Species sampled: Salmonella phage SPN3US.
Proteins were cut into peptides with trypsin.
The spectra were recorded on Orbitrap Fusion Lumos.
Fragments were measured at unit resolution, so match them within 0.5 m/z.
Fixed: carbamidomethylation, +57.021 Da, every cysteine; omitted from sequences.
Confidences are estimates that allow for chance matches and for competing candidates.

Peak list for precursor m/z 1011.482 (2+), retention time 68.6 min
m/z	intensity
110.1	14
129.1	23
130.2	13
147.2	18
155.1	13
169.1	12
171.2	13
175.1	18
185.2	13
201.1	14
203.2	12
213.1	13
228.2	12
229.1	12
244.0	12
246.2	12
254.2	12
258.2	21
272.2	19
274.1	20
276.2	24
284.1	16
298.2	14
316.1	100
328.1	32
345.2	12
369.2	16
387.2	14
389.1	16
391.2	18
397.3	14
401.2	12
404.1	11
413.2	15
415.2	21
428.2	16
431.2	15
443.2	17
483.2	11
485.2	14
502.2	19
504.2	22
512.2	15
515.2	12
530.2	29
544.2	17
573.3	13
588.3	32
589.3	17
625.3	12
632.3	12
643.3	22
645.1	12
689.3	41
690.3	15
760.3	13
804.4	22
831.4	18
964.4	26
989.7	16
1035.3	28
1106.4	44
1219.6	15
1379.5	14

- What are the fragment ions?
  316.1 (b3), 1106.4 (y10), 689.3 (y6), 530.2 (b5), 1035.3 (y9), 964.4 (y8), 276.2 (y2), 129.1 (y1-H2O), 643.3 (b6), 504.2 (y4), 804.4 (y7), 258.2 (y2-H2O), 415.2 (b4), 502.2 (a5), 391.2 (y3), 147.2 (y1), 175.1 (a2), 1219.6 (y11), 690.3 (y6 13C), 512.2 (b5-H2O), 387.2 (a4), 298.2 (b3-H2O), 1379.5 (y12), 203.2 (b2), 632.3 (y5), 625.3 (b6-H2O)

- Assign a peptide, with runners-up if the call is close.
  1. SDLVDLCLAACDGKLDEK (0.99)

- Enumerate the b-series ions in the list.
  b2, b3, b4, b5 and b6.

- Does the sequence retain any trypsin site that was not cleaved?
  1 in total, after K14.